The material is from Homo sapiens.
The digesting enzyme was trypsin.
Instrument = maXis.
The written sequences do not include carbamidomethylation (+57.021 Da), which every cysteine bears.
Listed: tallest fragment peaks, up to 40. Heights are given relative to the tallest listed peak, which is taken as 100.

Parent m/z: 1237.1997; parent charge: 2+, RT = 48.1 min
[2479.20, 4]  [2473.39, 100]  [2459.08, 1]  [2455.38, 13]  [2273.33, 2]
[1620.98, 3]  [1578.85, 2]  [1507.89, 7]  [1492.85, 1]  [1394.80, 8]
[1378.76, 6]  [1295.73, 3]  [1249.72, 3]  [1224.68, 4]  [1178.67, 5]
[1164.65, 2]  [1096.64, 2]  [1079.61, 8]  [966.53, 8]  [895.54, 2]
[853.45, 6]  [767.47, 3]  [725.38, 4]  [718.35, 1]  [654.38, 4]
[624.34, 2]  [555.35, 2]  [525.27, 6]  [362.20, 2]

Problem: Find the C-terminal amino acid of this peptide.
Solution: The residue is lysine (K).

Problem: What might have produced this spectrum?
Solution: AELLQVLQSLEAVLIQTVYNTK - high, 99%

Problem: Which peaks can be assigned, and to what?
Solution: 362.20 y3+; 525.27 y4+; 624.34 y5+; 654.38 b6+; 725.38 y6+; 767.47 b7+; 853.45 y7+; 966.53 y8+; 1079.61 y9+; 1178.67 y10+; 1224.68 b11+; 1249.72 y11+; 1295.73 b12+; 1378.76 y12+; 1394.80 b13+; 1507.89 b14+; 1578.85 y14+; 1620.98 b15+; 2273.33 y20+; 2473.39 precursor+

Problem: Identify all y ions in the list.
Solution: y3, y4, y5, y6, y7, y8, y9, y10, y11, y12, y14 and y20.